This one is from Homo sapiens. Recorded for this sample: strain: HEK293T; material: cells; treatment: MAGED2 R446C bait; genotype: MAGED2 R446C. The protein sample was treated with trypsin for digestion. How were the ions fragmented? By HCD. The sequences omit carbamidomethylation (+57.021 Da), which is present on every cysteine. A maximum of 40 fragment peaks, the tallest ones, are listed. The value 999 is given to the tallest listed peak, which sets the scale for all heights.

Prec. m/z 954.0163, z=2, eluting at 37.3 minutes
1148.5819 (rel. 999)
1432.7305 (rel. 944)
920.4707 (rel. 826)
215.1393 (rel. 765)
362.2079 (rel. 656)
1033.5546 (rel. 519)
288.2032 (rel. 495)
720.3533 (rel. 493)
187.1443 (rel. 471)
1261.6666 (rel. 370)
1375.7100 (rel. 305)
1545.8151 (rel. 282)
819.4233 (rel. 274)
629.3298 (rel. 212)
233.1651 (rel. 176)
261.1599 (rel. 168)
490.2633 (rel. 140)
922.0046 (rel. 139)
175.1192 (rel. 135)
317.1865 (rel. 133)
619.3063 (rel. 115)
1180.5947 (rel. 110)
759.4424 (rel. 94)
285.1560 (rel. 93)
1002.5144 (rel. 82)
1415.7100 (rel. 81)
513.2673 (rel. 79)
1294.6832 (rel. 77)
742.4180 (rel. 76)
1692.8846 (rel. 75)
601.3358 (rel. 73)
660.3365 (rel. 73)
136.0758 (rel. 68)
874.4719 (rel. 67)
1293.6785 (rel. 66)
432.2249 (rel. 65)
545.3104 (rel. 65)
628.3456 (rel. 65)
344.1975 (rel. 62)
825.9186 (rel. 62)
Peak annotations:
175.1192  y1 +R
288.2032  y2 +L
490.2633  y4 +SD
619.3063  y5 +E
720.3533  y6 +T
819.4233  y7 +V
920.4707  y8 +T
1033.5546  y9 +I
1148.5819  y10 +D
1261.6666  y11 +L
1375.7100  y12 +N
1432.7305  y13 +G
1545.8151  y14 +L
1692.8846  y15 +F
215.1393  b2 +TL
362.2079  b3 +F
759.4424  b7
874.4719  b8 +D
1415.7100  y13-NH3
344.1975  b3-H2O
628.3456  b6-H2O
629.3298  b6-NH3
742.4180  b7-NH3
187.1443  a2
233.1651  LF-CO internal
261.1599  LF internal
285.1560  LGN internal
432.2249  FLGN internal
Putative IDs:
#1 TLFLGNLDITVTESDLR, probability 0.99
Chemical formula: C84H139N21O29
Backbone bonds with an ion: 14 of 16
Protein's organism: Homo sapiens
Order taken from the database: T1-L2, S14-D15